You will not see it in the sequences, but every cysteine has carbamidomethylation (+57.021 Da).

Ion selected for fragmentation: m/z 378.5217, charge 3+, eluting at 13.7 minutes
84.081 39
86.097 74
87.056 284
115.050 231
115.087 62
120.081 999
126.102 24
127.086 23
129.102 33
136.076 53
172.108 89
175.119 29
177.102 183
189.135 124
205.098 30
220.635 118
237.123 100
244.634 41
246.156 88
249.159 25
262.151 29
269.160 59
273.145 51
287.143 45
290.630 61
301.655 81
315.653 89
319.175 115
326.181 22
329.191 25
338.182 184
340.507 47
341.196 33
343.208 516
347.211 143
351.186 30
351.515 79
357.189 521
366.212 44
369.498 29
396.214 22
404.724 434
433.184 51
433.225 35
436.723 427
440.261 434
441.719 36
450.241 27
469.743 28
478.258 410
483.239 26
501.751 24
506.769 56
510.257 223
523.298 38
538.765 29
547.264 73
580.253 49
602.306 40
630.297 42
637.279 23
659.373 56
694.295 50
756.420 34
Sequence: GGFDR[Methyl]M[Oxidation]PPGR[Methyl]
Estimated probability: 0.90
Not ruled out: -
Modifications: methylation on R5, oxidation on M6 and methylation on R10; Molecular formula: C48H76N16O14S; Share of listed intensity explained: 74%; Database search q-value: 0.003; From protein: Heterogeneous nuclear ribonucleoprotein K (HNRNPK, P61978); Location: 259-268; Measured neutral mass: 1132.543 Da; Order not fixed by the main ion series: D4-R5
Matched peaks:
189.14,y1
246.16,y2
343.21,y3
172.11,y3²⁺
440.26,y4
220.64,y4²⁺
436.72,y7²⁺
510.26,y8²⁺
340.51,y8³⁺
538.77,y9²⁺
115.05,b2
547.26,b5
694.30,b6
326.18,y3-NH3
523.30,y5-CH4SO
404.72,y7-CH4SO²⁺
478.26,y8-CH4SO²⁺
506.77,y9-CH4SO²⁺
630.30,b6-CH4SO
87.06,a2
357.19,precursor-CH4SO³⁺
177.10,GF-CO internal
205.10,GF internal
433.18,DR[Methyl]M[Oxidation] internal
580.25,FDR[Methyl]M[Oxidation] internal
120.08,immonium F

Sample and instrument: The sample was prepared from Homo sapiens. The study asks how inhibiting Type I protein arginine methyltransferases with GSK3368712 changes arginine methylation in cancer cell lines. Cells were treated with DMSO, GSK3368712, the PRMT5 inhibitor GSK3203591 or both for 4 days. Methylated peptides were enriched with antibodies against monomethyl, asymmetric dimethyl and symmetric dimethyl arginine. Proteins were subjected to digestion with trypsin. Peptides were fragmented with HCD.